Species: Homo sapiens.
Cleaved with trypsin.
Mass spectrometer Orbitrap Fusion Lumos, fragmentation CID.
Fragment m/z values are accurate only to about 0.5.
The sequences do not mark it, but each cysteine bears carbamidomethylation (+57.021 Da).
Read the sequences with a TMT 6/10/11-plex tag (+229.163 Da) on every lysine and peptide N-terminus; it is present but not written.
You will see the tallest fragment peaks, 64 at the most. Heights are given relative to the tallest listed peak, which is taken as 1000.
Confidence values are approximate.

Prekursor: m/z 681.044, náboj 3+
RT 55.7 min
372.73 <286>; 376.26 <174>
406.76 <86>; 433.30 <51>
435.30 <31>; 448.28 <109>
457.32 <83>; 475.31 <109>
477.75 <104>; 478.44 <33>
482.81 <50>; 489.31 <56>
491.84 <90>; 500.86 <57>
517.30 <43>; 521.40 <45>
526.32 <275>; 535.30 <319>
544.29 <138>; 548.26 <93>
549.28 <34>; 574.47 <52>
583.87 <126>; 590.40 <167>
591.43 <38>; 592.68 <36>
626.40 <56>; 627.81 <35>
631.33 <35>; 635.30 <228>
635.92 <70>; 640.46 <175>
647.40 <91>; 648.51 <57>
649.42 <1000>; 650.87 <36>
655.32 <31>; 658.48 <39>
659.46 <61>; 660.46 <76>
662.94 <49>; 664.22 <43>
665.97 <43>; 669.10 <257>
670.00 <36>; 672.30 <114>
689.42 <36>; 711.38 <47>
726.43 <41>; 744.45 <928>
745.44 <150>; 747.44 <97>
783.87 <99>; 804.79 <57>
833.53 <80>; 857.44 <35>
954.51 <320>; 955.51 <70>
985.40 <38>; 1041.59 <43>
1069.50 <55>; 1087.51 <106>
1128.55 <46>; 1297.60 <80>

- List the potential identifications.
  ALCHTTSSPLPGDVK (confidence 0.99)

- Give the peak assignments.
  y1	376.26
y2	475.31
y3	590.40
y4	647.40
y5	744.45
y5^2+	372.73
y6	857.44
y7	954.51
y7^2+	477.75
y8	1041.59
y8^2+	521.40
y9	1128.55
y11^2+	665.97
b4	711.38
b5^2+	406.76
b7^2+	500.86
b8	1087.51
b8^2+	544.29
b10	1297.60
b10^2+	649.42
b13^2+	783.87
b14^2+	833.53
b7-H2O^2+	491.84
b8-H2O	1069.50
b8-H2O^2+	535.30
b9-H2O^2+	583.87
b10-H2O^2+	640.46
y2-H2O or b6^2+	457.32
y3 isotope	591.43
y5 isotope	745.44
y7 isotope	955.51

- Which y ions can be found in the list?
  y1, y2, y3, y4, y5, y6, y7, y8, y9 and y11.

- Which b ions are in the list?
  b4, b5, b7, b8, b10, b13 and b14.

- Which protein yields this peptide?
  5-azacytidine-induced protein 2 (AZI2, Q9H6S1), residues 294 to 308.